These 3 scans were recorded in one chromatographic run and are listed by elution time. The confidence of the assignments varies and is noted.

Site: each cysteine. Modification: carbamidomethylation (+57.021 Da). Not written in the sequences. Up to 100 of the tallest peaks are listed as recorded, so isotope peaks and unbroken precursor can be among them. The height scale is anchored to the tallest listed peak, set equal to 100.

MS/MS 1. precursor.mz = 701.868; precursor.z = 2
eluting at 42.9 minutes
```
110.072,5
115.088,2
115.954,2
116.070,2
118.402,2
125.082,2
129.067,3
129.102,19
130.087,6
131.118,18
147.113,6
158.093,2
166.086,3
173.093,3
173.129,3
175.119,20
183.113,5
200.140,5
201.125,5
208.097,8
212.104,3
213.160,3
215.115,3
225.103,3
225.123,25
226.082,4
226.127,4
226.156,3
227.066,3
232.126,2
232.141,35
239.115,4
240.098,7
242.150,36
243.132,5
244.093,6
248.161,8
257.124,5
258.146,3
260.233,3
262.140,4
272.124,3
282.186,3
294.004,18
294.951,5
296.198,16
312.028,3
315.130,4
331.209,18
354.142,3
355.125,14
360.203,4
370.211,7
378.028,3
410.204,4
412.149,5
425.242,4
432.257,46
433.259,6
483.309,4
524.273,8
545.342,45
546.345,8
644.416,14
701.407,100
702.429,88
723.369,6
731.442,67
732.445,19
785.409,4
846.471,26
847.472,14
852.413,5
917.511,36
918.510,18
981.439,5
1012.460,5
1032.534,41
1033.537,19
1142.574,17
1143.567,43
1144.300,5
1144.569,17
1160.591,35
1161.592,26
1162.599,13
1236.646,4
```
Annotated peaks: 158.093 -> y1-NH3 | 173.129 -> internal TV-CO | 175.119 -> y1 | 183.113 -> internal TV-H2O | 201.125 -> internal TV | 213.160 -> internal VI | 215.115 -> y2-NH3 | 225.123 -> b2-NH3 | 226.127 -> b2-NH3 iso1 | 232.141 -> y2 | 242.150 -> b2 | 244.093 -> internal QD | 257.124 -> internal QQ | 258.146 -> internal TVG | 315.130 -> internal QDA | 331.209 -> y3 | 370.211 -> b3 | 432.257 -> y4 | 433.259 -> y4 iso1 | 545.342 -> y5 | 546.345 -> y5 iso1 | 644.416 -> y6 | 731.442 -> y7 | 732.445 -> y7 iso1 | 846.471 -> y8 | 847.472 -> y8 iso1 | 917.511 -> y9 | 918.510 -> y9 iso1 | 1032.534 -> y10 | 1033.537 -> y10 iso1 | 1142.574 -> y11-H2O | 1143.567 -> y11-NH3 | 1144.569 -> y11-NH3 iso1 | 1160.591 -> y11 | 1161.592 -> y11 iso1 | 1162.599 -> y11 iso2
Best match: IQQDADSVITVGR isolated at M+1
Confidence: fairly confident
Calculated monoisotopic mass: 1400.7260 Da
Matched intensity: 61%
Protein's organism: Homo sapiens

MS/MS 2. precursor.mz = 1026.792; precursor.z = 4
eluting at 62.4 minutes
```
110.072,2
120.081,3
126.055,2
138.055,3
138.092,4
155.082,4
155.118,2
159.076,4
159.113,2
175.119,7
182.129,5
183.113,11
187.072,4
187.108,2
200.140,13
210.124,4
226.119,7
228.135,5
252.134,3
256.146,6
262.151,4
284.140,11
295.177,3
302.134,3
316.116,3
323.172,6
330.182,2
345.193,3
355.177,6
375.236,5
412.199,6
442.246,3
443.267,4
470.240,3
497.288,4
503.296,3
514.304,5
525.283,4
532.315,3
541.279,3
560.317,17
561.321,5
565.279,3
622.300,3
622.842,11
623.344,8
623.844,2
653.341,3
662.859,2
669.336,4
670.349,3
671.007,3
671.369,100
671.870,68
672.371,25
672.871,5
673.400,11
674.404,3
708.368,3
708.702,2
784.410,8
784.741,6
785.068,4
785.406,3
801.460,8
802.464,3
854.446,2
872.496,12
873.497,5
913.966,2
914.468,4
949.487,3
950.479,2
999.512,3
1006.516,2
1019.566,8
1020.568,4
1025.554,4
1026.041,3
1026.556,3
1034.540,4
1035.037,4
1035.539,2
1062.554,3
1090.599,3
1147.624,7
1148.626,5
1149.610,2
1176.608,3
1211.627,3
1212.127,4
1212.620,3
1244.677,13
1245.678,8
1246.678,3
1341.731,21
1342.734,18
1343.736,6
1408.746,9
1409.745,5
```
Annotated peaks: 110.072 -> Imm-H | 120.081 -> Imm-F | 155.082 -> internal PG | 159.076 -> internal DA-CO | 175.119 -> y1 | 187.072 -> internal DA | 200.140 -> a2 | 210.124 -> b2-H2O | 226.119 -> internal PGA | 228.135 -> b2 | 252.134 -> internal PPG | 256.146 -> internal PW-CO | 262.151 -> y2 | 284.140 -> internal PW | 323.172 -> internal PPGA | 355.177 -> internal PWA | 375.236 -> y3 | 412.199 -> internal PWAG | 470.240 -> internal PPGAF | 503.296 -> y4 | 525.283 -> internal PWAGI | 541.279 -> internal PPGAFA | 560.317 -> y5 | 561.321 -> y5 iso1 | 565.279 -> b5-NH3 | 622.300 -> b6-NH3 | 622.842 -> y12 2+ | 623.344 -> y12 2+ iso1 | 623.844 -> y12 2+ iso2 | 662.859 -> y13-NH3 2+ | 671.369 -> y13 2+ | 671.870 -> y13 2+ iso1 | 672.371 -> y13 2+ iso2 | 672.871 -> y13 2+ iso3 | 673.400 -> y6 | 674.404 -> y6 iso1 | 708.368 -> b20 3+ | 708.702 -> b20 3+ iso1 | 784.410 -> b22 3+ | 784.741 -> b22 3+ iso1 | 801.460 -> y7 | 802.464 -> y7 iso1 | 872.496 -> y8 | 873.497 -> y8 iso1 | 1019.566 -> y9 | 1020.568 -> y9 iso1 | 1090.599 -> y10 | 1147.624 -> y11 | 1148.626 -> y11 iso1 | 1244.677 -> y12 | 1245.678 -> y12 iso1 | 1246.678 -> y12 iso2 | 1341.731 -> y13 | 1342.734 -> y13 iso1 | 1343.736 -> y13 iso2
Best match: QVPWAGIGAMPALHTLNLDHN(deam)LIDALPPGAFAQLGQLSR
Confidence: tentative
Not ruled out: QVPWAGIGAMPALHTLN(deam)LDHNLIDALPPGAFAQLGQLSR (doubtful)
Protein's organism: Homo sapiens

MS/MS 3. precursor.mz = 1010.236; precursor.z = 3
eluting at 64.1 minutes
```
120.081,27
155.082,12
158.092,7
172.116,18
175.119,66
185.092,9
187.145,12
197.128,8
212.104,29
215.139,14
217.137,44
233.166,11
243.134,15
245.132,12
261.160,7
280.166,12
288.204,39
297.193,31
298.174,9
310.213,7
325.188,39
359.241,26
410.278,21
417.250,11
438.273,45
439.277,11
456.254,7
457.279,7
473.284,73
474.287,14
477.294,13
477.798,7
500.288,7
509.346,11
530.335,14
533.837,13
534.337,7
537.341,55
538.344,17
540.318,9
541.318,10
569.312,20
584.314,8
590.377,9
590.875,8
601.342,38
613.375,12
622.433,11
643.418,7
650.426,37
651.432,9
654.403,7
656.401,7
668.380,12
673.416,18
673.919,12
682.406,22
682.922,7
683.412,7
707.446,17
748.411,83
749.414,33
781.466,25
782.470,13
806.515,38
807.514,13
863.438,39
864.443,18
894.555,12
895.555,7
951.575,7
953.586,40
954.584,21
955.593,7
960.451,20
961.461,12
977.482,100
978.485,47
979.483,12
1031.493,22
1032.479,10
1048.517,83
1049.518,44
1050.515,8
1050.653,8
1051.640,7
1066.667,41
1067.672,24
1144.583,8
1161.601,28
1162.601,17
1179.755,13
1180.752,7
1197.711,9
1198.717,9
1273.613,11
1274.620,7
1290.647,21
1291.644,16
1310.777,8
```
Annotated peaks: 120.081 -> Imm-F | 155.082 -> internal PG | 158.092 -> y1-NH3 | 175.119 -> y1 | 187.145 -> internal IT-CO | 197.128 -> internal IT-H2O | 212.104 -> internal PGG | 215.139 -> internal IT | 217.137 -> a2 | 233.166 -> internal FI-CO | 243.134 -> internal LE | 245.132 -> b2 | 261.160 -> internal FI | 288.204 -> y2 | 325.188 -> internal LPGG | 359.241 -> y3 | 417.250 -> internal LGVF | 438.273 -> internal PGGLL | 439.277 -> internal PGGLL iso1 | 456.254 -> y4-NH3 | 473.284 -> y4 | 474.287 -> y4 iso1 | 537.341 -> internal PGGLLV | 538.344 -> internal PGGLLV iso1 | 541.318 -> a6 | 569.312 -> b6 | 584.314 -> y5-NH3 | 601.342 -> y5 | 748.411 -> y6 | 749.414 -> y6 iso1 | 781.466 -> b8 | 782.470 -> b8 iso1 | 863.438 -> y7 | 864.443 -> y7 iso1 | 894.555 -> b9 | 895.555 -> b9 iso1 | 951.575 -> b10 | 960.451 -> y8-NH3 | 961.461 -> y8-NH3 iso1 | 977.482 -> y8 | 978.485 -> y8 iso1 | 979.483 -> y8 iso2 | 1031.493 -> y9-NH3 | 1048.517 -> y9 | 1049.518 -> y9 iso1 | 1050.515 -> y9 iso2 | 1144.583 -> y10-NH3 | 1161.601 -> y10 | 1162.601 -> y10 iso1 | 1197.711 -> b12 | 1198.717 -> b12 iso1 | 1273.613 -> y11-NH3 | 1274.620 -> y11-NH3 iso1 | 1290.647 -> y11 | 1291.644 -> y11 iso1
Best match: MLPGGLLVLGVFIITTLELANDFQNALR
Confidence: confident
Calculated monoisotopic mass: 3027.6831 Da
Matched intensity: 69%
Protein's organism: Homo sapiens

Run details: Species sampled: Homo sapiens. The protease here was trypsin. Fragmented using HCD.